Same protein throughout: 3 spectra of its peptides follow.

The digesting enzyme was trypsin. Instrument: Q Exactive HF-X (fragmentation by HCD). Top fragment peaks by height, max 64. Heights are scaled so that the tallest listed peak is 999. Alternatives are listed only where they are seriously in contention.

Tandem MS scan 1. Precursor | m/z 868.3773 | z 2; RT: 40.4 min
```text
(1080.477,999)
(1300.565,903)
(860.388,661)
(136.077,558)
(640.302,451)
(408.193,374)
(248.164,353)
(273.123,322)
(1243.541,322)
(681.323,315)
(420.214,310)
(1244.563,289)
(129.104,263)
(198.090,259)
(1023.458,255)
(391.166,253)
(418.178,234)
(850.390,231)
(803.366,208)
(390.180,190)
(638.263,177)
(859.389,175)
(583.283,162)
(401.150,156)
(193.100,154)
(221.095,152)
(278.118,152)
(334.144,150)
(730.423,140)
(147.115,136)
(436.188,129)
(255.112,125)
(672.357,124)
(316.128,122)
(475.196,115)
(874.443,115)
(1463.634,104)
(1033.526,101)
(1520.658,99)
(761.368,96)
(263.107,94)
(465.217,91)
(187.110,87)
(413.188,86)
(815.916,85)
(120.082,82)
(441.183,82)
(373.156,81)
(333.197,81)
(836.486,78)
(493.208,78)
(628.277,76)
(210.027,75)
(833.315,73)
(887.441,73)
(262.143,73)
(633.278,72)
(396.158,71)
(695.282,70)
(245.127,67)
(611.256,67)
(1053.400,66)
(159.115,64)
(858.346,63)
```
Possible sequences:
#1 GSAGYGYGYGYGYGDTK (99%)
Fragment matches: y1 +K 147.115 | y2 +T 248.164 | y4 +GD 420.214 | y5 +Y 583.283 | y6 +G 640.302 | y7 +Y 803.366 | y8 +G 860.388 | y9 +Y 1023.458 | y10 +G 1080.477 | y11 +Y 1243.541 | y12 +G 1300.565 | y13 +Y 1463.634 | y14 +G 1520.658 | b4 273.123 | b5 +Y 436.188 | b6 +G 493.208 | y1-H2O 129.104 | b3-H2O 198.090 | b4-H2O 255.112 | b5-H2O 418.178 | b6-H2O 475.196 | b7-H2O 638.263 | b8-H2O 695.282 | b9-H2O 858.346 | a4 245.127 | a5 408.193 | a6 465.217 | internal GY-CO 193.100 | internal GY 221.095 | internal GYG 278.118 | internal GYGY 441.183 | immonium Y 136.077

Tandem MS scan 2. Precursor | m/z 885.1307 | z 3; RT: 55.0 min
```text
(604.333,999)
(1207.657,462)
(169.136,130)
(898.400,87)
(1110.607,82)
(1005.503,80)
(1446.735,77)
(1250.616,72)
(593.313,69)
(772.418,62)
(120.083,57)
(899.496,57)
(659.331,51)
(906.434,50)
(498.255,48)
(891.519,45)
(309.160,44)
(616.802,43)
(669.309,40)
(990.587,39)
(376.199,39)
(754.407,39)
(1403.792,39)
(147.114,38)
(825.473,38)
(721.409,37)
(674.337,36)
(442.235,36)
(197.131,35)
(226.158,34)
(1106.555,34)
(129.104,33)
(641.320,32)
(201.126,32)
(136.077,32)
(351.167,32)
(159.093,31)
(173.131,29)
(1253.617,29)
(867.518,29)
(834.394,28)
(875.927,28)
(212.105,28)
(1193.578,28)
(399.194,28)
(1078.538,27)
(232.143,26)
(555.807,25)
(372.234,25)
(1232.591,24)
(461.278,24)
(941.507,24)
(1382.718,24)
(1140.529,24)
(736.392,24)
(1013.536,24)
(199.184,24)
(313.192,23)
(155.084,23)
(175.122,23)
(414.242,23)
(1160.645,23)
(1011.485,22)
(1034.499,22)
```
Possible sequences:
#1 TSM[+15.9949]DKLDVVTSGPVPPNPAELLGSGR (99%)
Fragment matches: y1 +R 175.122 | y2 +G 232.143 | y4 +GS 376.199 | y9 899.496 | y11 +PN 1110.607 | y11^2 555.807 | y12 +P 1207.657 | y12^2 604.333 | y14 +PV 1403.792 | b8 906.434 | b9 +V 1005.503 | b10 +T 1106.555 | b11 +S 1193.578 | b12 +G 1250.616 | b13^2 +P 674.337 | b14 +V 1446.735 | b9-CH4SO 941.507 | b12-H2O 1232.591 | b12-H2O^2 616.802 | internal GP 155.084 | internal PV-CO 169.136 | internal VT-CO 173.131 | internal PV 197.131 | internal VT 201.126 | internal PN 212.105 | internal PPN 309.160

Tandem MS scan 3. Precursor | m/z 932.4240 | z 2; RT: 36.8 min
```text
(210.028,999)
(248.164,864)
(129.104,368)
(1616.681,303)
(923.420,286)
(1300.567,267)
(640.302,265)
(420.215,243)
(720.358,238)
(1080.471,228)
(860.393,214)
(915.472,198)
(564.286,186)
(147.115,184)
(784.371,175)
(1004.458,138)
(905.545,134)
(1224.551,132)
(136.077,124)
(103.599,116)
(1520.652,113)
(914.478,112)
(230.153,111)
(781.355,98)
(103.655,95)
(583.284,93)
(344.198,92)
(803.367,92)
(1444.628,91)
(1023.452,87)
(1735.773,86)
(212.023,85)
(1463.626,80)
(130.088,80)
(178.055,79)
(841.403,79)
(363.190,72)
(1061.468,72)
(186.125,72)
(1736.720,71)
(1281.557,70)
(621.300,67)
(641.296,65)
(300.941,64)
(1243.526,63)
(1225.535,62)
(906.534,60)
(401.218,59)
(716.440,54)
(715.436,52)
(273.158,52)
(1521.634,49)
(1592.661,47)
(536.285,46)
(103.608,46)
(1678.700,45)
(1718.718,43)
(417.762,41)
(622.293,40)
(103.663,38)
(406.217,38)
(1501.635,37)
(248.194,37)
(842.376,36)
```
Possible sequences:
#1 KGSAGYGYGYGYGYGDTK (99%)
Fragment matches: y1 +K 147.115 | y2 +T 248.164 | y3 +D 363.190 | y4 +G 420.215 | y5 +Y 583.284 | y6 +G 640.302 | y7 +Y 803.367 | y8 +G 860.393 | y9 +Y 1023.452 | y10 +G 1080.471 | y11 +Y 1243.526 | y12 +G 1300.567 | y13 +Y 1463.626 | y14 +G 1520.652 | y16 +SA 1678.700 | b2 +KG 186.125 | b3 +S 273.158 | b4 +A 344.198 | b5 +G 401.218 | b6 +Y 564.286 | b7 +G 621.300 | b8 +Y 784.371 | b9 +G 841.403 | b10 +Y 1004.458 | b11 +G 1061.468 | b12 +Y 1224.551 | b13 +G 1281.557 | b13^2 641.296 | b14 +Y 1444.628 | b15 +G 1501.635 | b16 +D 1616.681 | y1-H2O 129.104 | y1-NH3 130.088 | y2-H2O 230.153 | y6-H2O 622.293 | y8-H2O 842.376 | y11-H2O 1225.535 | y17-NH3 1718.718 | a6 536.285 | precursor-H2O^2 923.420 | immonium Y 136.077

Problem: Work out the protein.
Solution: Tyrosine-protein kinase CpsD (KIJ12_08760, A0A9Q3SZW0, Leuconostoc gasicomitatum).

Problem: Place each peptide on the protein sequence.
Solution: TSMDKLDVVTSGPVPPNPAELLGSGR (131-156), KGSAGYGYGYGYGYGDTK (235-252), GSAGYGYGYGYGYGDTK (236-252).

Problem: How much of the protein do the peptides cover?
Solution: Residue count: 44 covered of 254 total (17%).